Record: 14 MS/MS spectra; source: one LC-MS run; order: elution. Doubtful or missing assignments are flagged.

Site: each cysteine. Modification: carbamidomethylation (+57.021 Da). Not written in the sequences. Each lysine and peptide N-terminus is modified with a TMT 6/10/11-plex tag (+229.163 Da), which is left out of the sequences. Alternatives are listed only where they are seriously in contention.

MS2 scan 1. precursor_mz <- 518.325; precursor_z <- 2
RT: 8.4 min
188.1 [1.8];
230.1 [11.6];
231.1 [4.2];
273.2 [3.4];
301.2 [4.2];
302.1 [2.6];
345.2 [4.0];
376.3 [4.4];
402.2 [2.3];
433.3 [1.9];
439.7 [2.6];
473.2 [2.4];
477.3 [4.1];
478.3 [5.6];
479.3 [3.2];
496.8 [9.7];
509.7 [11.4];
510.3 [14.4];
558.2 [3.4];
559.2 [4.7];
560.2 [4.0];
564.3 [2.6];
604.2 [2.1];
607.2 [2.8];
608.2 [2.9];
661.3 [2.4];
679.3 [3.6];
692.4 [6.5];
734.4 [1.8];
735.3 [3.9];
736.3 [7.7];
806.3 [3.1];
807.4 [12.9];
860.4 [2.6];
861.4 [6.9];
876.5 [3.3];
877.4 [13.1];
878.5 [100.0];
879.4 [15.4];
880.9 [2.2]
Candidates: no confident match

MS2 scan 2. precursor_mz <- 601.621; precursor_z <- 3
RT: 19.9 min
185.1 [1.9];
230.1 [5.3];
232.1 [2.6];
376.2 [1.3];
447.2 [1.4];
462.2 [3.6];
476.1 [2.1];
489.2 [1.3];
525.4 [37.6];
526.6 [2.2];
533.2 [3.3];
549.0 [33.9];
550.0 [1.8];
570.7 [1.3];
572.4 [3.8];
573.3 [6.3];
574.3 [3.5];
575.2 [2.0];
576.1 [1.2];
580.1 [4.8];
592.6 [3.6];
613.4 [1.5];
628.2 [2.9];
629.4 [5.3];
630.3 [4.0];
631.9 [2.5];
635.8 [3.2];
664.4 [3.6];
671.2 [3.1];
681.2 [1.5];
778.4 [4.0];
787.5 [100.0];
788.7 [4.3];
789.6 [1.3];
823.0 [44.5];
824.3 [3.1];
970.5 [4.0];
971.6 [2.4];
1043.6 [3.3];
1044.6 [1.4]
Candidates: not identified

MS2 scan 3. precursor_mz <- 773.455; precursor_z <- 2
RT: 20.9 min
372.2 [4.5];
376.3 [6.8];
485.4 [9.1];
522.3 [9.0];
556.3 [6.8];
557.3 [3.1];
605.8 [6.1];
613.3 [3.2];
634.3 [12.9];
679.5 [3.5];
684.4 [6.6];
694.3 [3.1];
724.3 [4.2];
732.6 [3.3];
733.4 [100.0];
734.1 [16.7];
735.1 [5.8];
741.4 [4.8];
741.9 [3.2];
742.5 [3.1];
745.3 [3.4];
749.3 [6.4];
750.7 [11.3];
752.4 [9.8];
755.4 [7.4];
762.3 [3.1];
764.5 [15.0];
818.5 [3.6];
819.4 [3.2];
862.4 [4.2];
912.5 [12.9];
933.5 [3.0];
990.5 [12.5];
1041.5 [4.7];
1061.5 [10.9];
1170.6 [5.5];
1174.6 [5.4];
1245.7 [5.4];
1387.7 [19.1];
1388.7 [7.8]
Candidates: unidentified

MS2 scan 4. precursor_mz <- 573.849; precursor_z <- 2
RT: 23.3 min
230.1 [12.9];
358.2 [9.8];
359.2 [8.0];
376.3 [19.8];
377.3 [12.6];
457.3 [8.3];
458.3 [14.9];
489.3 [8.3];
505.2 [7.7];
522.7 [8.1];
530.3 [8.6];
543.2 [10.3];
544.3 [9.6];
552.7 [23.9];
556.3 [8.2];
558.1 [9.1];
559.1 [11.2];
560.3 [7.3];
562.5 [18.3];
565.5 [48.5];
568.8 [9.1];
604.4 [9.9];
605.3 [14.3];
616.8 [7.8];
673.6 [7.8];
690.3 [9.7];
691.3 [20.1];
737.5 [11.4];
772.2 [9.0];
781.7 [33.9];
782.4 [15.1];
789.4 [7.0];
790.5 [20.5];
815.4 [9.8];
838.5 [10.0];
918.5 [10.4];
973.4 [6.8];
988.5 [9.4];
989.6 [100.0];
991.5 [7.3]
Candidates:
  QVFPLTGR (0.45)
  something unlisted (0.55)
Annotated peaks:
- 543.2: y5
- 690.3: y6
- 789.4: y7
- 358.2: b1
- 457.3: b2
- 604.4: b3

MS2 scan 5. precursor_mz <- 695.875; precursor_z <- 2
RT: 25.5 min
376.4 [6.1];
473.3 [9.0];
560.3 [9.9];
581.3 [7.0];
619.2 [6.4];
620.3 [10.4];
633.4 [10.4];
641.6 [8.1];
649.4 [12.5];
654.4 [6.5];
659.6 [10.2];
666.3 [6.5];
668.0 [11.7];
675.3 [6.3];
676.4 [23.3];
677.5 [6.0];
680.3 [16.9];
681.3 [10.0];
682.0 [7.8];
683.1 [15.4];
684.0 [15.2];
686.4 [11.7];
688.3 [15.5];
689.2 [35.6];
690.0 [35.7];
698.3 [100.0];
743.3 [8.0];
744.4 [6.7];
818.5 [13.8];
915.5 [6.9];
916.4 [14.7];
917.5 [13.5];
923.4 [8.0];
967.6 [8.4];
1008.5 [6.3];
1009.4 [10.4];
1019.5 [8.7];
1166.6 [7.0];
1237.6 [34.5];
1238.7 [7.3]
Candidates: no peptide assigned

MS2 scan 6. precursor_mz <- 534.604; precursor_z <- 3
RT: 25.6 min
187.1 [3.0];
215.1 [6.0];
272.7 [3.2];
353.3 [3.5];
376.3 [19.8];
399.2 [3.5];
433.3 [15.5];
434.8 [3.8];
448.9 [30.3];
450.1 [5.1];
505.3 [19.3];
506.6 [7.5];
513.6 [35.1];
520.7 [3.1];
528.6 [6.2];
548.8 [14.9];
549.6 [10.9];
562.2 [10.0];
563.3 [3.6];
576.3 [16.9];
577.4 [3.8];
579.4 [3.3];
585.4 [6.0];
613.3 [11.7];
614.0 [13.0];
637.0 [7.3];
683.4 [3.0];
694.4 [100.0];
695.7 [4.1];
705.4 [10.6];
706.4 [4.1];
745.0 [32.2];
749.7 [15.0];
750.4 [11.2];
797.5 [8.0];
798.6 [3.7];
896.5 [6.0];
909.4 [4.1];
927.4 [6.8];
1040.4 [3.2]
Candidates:
  M[Oxidation]APENHDGEK (0.40)
  something unlisted (0.60)
Annotated peaks:
- 376.3: y1
- 505.3: y2
- 562.2: y3
- 353.3: y7^3
- 613.3: y9^2
- 1040.4: b7
- 614.0: b9^2
- 528.6: p-18^3
- 563.3: y3+i

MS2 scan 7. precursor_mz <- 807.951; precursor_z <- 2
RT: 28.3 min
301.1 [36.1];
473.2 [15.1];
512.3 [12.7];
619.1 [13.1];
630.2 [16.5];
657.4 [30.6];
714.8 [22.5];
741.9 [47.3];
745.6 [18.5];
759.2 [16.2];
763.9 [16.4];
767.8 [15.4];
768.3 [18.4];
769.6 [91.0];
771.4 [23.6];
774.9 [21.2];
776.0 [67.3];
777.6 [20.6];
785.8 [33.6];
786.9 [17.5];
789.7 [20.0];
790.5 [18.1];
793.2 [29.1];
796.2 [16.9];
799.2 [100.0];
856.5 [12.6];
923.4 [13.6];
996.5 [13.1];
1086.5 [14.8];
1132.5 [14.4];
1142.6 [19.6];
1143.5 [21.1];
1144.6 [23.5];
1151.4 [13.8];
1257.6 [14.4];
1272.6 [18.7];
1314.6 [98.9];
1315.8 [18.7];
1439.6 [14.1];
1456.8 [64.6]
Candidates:
  QLSVNQQNWLR (0.55)
  something unlisted (0.45)
Annotated peaks:
- 1144.6: y9
- 1257.6: y10
- 657.4: b4
- 771.4: b5
- 799.2: p-18^2

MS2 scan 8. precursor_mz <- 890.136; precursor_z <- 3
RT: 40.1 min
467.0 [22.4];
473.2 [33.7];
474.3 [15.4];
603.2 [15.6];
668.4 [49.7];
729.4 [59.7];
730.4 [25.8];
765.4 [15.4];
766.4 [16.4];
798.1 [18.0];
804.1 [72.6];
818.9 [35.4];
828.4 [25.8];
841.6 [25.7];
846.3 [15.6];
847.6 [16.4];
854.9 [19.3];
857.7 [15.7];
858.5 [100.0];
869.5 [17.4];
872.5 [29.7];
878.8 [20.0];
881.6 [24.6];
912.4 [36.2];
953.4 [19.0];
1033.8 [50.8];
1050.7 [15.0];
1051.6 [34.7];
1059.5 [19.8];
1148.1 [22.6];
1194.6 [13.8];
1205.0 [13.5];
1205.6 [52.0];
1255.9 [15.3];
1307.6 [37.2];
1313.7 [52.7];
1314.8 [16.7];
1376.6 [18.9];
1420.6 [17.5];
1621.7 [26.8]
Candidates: no confident match

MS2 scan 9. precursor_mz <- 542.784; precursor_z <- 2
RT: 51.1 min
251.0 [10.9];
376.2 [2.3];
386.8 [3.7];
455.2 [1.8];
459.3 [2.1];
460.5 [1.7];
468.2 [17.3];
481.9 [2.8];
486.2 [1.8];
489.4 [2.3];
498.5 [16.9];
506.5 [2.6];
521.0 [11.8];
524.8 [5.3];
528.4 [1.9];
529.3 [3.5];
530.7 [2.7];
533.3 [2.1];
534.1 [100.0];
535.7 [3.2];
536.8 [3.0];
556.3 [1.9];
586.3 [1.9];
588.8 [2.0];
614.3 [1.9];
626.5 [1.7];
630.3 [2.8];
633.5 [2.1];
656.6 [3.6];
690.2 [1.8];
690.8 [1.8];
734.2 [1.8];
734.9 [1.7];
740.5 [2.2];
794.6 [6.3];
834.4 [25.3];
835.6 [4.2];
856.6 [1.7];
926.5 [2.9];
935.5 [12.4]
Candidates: unidentified

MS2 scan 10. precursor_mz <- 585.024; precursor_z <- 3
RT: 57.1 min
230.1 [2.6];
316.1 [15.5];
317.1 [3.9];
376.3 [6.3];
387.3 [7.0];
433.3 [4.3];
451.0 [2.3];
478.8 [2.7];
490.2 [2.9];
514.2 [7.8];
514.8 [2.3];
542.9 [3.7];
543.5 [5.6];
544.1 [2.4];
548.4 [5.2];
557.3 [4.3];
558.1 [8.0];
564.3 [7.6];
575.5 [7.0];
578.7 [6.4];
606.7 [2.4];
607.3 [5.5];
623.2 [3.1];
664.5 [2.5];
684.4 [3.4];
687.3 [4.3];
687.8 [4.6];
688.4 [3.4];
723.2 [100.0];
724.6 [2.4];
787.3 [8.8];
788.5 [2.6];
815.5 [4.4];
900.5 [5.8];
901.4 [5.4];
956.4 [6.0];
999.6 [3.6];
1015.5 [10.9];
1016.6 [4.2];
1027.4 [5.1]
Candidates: no confident match

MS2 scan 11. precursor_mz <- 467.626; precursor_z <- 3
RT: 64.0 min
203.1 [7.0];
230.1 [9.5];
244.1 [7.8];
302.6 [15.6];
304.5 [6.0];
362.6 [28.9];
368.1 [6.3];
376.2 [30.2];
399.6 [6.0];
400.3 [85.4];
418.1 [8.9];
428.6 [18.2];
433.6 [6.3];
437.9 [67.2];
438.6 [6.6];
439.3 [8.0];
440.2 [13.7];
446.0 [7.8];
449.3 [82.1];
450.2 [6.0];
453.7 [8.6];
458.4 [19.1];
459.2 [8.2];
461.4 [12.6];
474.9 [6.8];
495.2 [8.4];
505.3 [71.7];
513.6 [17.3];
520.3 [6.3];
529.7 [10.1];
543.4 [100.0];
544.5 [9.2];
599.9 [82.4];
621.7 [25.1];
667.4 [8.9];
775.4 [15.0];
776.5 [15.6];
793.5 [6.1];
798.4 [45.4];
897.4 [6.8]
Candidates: unknown

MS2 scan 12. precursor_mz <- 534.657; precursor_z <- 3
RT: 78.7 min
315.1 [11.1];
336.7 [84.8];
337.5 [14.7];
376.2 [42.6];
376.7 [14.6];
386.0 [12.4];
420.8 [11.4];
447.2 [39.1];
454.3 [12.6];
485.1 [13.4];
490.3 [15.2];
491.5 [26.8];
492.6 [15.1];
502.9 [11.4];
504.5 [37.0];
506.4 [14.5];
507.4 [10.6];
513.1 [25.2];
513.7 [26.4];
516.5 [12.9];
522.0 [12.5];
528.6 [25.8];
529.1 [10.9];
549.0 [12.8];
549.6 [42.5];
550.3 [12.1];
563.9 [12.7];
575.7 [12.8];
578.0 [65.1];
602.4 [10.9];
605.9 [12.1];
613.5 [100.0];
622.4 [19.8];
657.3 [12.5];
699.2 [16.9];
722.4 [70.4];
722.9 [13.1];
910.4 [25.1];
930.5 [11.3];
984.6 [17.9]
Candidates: unknown

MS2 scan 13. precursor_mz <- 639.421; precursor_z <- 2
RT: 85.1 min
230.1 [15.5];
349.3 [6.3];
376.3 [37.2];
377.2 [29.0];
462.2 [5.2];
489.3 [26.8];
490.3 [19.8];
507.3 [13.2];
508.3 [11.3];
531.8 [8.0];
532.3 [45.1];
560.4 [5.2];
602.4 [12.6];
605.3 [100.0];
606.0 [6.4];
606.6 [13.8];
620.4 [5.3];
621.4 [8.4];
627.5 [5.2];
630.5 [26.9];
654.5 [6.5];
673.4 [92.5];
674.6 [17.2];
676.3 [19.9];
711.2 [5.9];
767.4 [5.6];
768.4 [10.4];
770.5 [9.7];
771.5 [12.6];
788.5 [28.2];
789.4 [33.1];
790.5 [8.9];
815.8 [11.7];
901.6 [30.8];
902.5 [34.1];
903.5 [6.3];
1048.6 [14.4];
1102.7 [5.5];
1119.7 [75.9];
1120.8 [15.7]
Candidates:
  M[Oxidation]LSVLLK (0.80)
  something unlisted (0.20)
Annotated peaks:
- 376.3: y1
- 489.3: y2
- 602.4: y3
- 788.5: y5
- 901.6: y6
- 676.3: b4
- 789.4: b5
- 902.5: b6
- 770.5: y5-18
- 349.3: a1
- 462.2: a2
- 771.5: y5-17 or b5-18
- 630.5: p-18^2
- 790.5: b5+i
- 903.5: b6+i

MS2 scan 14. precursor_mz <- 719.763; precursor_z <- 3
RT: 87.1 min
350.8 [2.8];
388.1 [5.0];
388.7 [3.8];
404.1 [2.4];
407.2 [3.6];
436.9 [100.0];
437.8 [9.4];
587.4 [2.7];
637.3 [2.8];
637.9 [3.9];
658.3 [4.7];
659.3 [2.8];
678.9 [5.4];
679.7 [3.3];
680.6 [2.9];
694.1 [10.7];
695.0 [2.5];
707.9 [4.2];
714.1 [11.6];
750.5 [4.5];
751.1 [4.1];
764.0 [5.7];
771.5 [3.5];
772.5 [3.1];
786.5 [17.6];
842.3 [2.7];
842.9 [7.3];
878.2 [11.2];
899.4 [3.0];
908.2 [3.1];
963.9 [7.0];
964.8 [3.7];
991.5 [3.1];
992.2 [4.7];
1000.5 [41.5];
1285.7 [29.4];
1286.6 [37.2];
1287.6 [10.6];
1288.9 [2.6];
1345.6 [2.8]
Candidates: unidentified

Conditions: organism=Escherichia coli. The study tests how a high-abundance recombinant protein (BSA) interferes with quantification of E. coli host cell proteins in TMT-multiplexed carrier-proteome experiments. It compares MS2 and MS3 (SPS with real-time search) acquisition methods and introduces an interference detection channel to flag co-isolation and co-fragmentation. Experimental condition: strain: DH5-alpha; material: cell lysate digest; medium: LB broth. Proteins were cut into peptides with trypsin. Run on Orbitrap Fusion, fragmented with CID. Fragment masses are of low resolution, good to about 0.5 m/z.